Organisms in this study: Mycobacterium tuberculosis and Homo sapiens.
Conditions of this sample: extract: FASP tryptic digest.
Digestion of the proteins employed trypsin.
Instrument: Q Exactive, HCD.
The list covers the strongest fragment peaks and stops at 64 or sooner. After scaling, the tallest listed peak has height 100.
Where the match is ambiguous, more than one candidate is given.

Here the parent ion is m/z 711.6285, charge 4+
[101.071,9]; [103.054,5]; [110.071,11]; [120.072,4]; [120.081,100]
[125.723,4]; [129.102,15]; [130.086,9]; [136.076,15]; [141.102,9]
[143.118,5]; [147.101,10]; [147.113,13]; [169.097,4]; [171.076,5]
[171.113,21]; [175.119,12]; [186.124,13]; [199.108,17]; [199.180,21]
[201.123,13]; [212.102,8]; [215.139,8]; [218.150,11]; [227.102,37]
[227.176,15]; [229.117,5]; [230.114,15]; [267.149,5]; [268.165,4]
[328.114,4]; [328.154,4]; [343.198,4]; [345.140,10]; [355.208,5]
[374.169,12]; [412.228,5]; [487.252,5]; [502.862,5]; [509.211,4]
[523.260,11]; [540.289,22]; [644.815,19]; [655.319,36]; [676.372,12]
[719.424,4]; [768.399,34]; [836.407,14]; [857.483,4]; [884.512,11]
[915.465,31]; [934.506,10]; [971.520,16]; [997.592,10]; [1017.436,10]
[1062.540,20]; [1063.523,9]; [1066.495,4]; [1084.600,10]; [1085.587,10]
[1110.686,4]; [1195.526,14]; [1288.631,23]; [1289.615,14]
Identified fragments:
* 101.071 = Q immonium
* 110.071 = H immonium
* 120.081 = F immonium
* 129.102 = y1-H2O
* 130.086 = y1-NH3
* 143.118 = a2
* 147.113 = y1
* 171.113 = b2
* 199.108 = int(TP)
* 199.180 = int(IL-CO)
* 201.123 = y2-NH3
* 212.102 = int(TQ-H2O)
* 215.139 = int(LT)
* 218.150 = y2
* 227.102 = int(PE)
* 227.176 = int(IL)
* 229.117 = int(ID)
* 230.114 = int(TQ)
* 343.198 = int(TQI)
* 345.140 = int(TQD)
* 355.208 = y3
* 374.169 = int(PEF)
* 412.228 = y4
* 487.252 = b5
* 523.260 = y5-NH3
* 540.289 = y5
* 644.815 = y11(2+)
* 655.319 = y6
* 768.399 = y7
* 884.512 = b8
* 915.465 = y8
* 997.592 = b9
* 1062.540 = y9
* 1110.686 = b10
* 1288.631 = y11
Top candidate: LGSTQIVK(+57.02)ILTQDTPEFFIDQGHAK [0.70]